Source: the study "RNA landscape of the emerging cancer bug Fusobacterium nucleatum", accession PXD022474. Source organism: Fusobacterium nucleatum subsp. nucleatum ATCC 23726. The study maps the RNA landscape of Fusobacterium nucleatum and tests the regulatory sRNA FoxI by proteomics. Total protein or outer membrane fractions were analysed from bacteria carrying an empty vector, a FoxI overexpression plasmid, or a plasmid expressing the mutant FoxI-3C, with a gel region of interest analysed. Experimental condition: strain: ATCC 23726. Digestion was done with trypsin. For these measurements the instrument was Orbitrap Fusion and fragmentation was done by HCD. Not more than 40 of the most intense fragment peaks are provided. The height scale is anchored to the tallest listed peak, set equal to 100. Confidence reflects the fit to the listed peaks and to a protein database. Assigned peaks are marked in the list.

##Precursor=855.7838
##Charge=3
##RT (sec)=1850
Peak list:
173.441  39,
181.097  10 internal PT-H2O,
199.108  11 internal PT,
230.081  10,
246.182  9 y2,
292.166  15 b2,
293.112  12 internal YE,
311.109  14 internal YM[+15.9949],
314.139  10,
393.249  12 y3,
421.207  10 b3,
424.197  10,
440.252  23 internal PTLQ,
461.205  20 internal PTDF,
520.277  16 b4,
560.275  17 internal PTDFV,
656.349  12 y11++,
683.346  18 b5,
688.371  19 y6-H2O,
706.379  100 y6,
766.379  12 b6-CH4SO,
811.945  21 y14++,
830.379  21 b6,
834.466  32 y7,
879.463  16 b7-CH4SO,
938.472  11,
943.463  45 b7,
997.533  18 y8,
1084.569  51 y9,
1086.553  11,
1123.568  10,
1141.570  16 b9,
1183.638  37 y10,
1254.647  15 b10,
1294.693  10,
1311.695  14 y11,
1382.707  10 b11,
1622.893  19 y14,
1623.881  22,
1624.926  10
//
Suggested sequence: KYEVYM[+15.9949]LPTLQVSYKPTDFVK
Certainty: very high, 99%
PTMs: oxidation on M6; Formula: C121H185N25O34S; Calculated monoisotopic mass: 2564.3236 Da; Share of listed intensity explained: 82%; Bonds covered: 15 of 20; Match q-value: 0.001; Species: Fusobacterium nucleatum; Peptide ends: one end was not made by the enzyme